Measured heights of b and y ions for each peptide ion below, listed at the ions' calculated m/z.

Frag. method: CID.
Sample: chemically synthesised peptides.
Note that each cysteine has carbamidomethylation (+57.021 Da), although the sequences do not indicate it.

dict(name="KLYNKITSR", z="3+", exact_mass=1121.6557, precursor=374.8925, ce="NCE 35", peak_list=[(363.20,100,"y3"),(497.79,33,"y8(2+)"),(441.25,15,"y7(2+)"),(476.28,13,"y4"),(238.65,11,"y4(2+)"),(647.39,6,"b5"),(175.12,4,"y1"),(262.15,4,"y2"),(359.71,4,"y6(2+)"),(380.74,3,"b6(2+)"),(519.29,3,"b4"),(474.78,2,"b8(2+)"),(302.69,1,"y5(2+)"),(604.38,1,"y5")])

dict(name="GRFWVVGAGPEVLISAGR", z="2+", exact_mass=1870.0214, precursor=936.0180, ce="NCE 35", peak_list=[(1126.62,100,"y12"),(1225.69,75,"y13"),(998.56,53,"y10"),(1156.59,51,"b11"),(715.45,50,"y7"),(1324.76,32,"y14"),(873.47,29,"b8"),(1069.60,27,"y11"),(1657.91,26,"y16"),(1481.83,25,"b14"),(1368.74,23,"b13"),(745.41,22,"b6"),(907.51,21,"y17(2+)"),(646.35,20,"b5"),(1255.66,18,"b12"),(802.44,16,"b7"),(941.54,15,"y9"),(390.21,14,"y4"),(1510.84,14,"y15"),(503.29,13,"y5"),(616.38,13,"y6"),(741.42,13,"b14(2+)"),(1696.92,13,"b17"),(628.33,12,"b12(2+)"),(844.49,10,"y8"),(848.96,10,"b17(2+)"),(820.45,9,"b16(2+)"),(829.46,9,"y16(2+)"),(547.28,8,"b4"),(684.87,7,"b13(2+)"),(755.92,7,"y15(2+)"),(578.80,6,"b11(2+)"),(1027.55,6,"b10"),(1639.90,6,"b16"),(514.28,5,"b10(2+)"),(930.49,5,"b9"),(1568.86,5,"b15"),(361.20,4,"b3"),(465.75,4,"b9(2+)"),(471.27,4,"y9(2+)"),(535.30,4,"y11(2+)"),(613.35,4,"y13(2+)"),(303.18,3,"y3"),(563.81,3,"y12(2+)")])

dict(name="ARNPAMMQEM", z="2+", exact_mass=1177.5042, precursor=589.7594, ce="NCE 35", peak_list=[(515.23,100,"b9(2+)"),(641.32,66,"b6"),(772.36,49,"b7"),(900.42,48,"b8"),(538.20,43,"y4"),(510.28,36,"b5"),(669.24,27,"y5"),(407.16,17,"y3"),(837.33,15,"y7"),(1029.46,14,"b9"),(342.19,13,"b3"),(450.71,13,"b8(2+)"),(279.10,11,"y2"),(951.37,7,"y8"),(228.15,4,"b2"),(386.68,3,"b7(2+)"),(439.24,2,"b4"),(554.24,2,"y9(2+)"),(740.28,1,"y6")])

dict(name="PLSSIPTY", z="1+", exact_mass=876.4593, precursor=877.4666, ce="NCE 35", peak_list=[(498.29,100,"b5"),(380.18,45,"y3"),(298.18,25,"b3"),(385.21,18,"b4"),(696.39,9,"b7"),(493.27,5,"y4"),(595.34,5,"b6"),(283.13,2,"y2"),(667.33,2,"y6")])

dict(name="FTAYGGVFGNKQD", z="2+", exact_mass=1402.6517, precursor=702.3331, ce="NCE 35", peak_list=[(635.81,100,"b12(2+)"),(921.44,58,"y9"),(561.26,47,"y5"),(1142.56,36,"b11"),(1084.51,30,"y10"),(578.28,28,"y11(2+)"),(843.40,27,"b8"),(864.42,25,"y8"),(1155.54,21,"y11"),(708.33,19,"y6"),(390.20,18,"y3"),(1014.47,15,"b10"),(628.80,13,"y12(2+)"),(483.22,12,"b4"),(249.12,10,"b2"),(262.10,10,"y2"),(540.25,10,"b5"),(571.79,10,"b11(2+)"),(807.40,10,"y7"),(504.24,9,"y4"),(597.27,8,"b6"),(320.16,7,"b3"),(900.43,7,"b9"),(542.76,4,"y10(2+)"),(404.20,2,"y7(2+)"),(432.71,2,"y8(2+)"),(696.34,2,"b7"),(461.22,1,"y9(2+)")])

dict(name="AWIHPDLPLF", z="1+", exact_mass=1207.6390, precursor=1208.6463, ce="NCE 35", peak_list=[(833.43,100,"b7"),(508.27,41,"b4"),(1043.57,39,"b9"),(720.35,32,"b6"),(701.39,28,"y6"),(838.45,14,"y7"),(376.22,9,"y3"),(951.53,7,"y8"),(930.48,6,"b8"),(489.31,3,"y4"),(605.32,1,"b5"),(1137.61,1,"y9")])

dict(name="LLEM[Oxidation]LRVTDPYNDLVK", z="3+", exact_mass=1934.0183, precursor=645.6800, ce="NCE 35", peak_list=[(854.93,100,"y14(2+)"),(848.45,49,"y7"),(424.73,47,"y7(2+)"),(544.29,27,"b9(2+)"),(790.41,25,"y13(2+)"),(911.47,25,"y15(2+)"),(963.48,16,"y8"),(1087.58,12,"b9"),(227.18,10,"b2"),(482.24,10,"y8(2+)"),(486.78,10,"b8(2+)"),(436.26,6,"b7(2+)"),(588.34,6,"y5"),(660.35,6,"y11(2+)"),(751.40,6,"y6"),(772.44,6,"b6"),(1064.53,6,"y9"),(386.72,4,"b6(2+)"),(616.34,4,"b5"),(716.89,4,"y12(2+)"),(871.51,4,"b7"),(972.55,4,"b8"),(356.22,2,"b3"),(359.27,2,"y3"),(503.25,2,"b4"),(582.30,2,"y10(2+)"),(788.89,2,"b13(2+)"),(1163.59,2,"y10")])

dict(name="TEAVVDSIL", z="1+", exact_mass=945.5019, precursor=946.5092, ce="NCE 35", peak_list=[(815.41,100,"b8"),(716.42,23,"y7"),(702.33,17,"b7"),(615.30,9,"b6"),(500.27,7,"b5"),(401.20,5,"b4"),(546.31,5,"y5"),(302.13,3,"b3"),(645.38,2,"y6")])

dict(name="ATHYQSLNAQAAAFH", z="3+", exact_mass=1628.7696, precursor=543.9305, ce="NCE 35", peak_list=[(516.26,100,"y5"),(445.22,71,"y4"),(593.29,68,"b11(2+)"),(493.74,48,"b9(2+)"),(644.32,47,"y6"),(557.77,39,"b10(2+)"),(374.18,23,"y3"),(715.35,23,"y7"),(628.80,20,"b12(2+)"),(737.86,20,"b14(2+)"),(829.40,20,"y8"),(415.20,19,"y8(2+)"),(358.18,18,"y7(2+)"),(458.22,18,"b8(2+)"),(664.32,18,"b13(2+)"),(401.20,17,"b7(2+)"),(801.39,16,"b7"),(688.30,15,"b6"),(601.27,14,"b5"),(660.82,14,"y12(2+)"),(915.43,14,"b8"),(471.74,13,"y9(2+)"),(303.15,11,"y2"),(515.26,11,"y10(2+)"),(322.66,10,"y6(2+)"),(729.35,9,"y13(2+)"),(579.29,8,"y11(2+)"),(986.47,6,"b9"),(473.21,5,"b4"),(156.08,4,"y1"),(779.87,3,"y14(2+)"),(173.09,2,"b2"),(258.63,2,"y5(2+)"),(310.15,2,"b3"),(344.66,2,"b6(2+)"),(187.59,1,"y3(2+)"),(301.14,1,"b5(2+)")])

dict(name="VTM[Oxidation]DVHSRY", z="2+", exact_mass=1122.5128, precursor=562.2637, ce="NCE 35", peak_list=[(462.21,100,"y7(2+)"),(512.73,60,"y8(2+)"),(425.21,40,"y3"),(471.73,36,"b8(2+)"),(776.37,25,"y6"),(463.19,22,"b4"),(661.34,22,"y5"),(699.31,18,"b6"),(923.40,11,"y7"),(338.18,9,"y2"),(786.35,9,"b7"),(201.12,4,"b2"),(562.25,4,"b5")])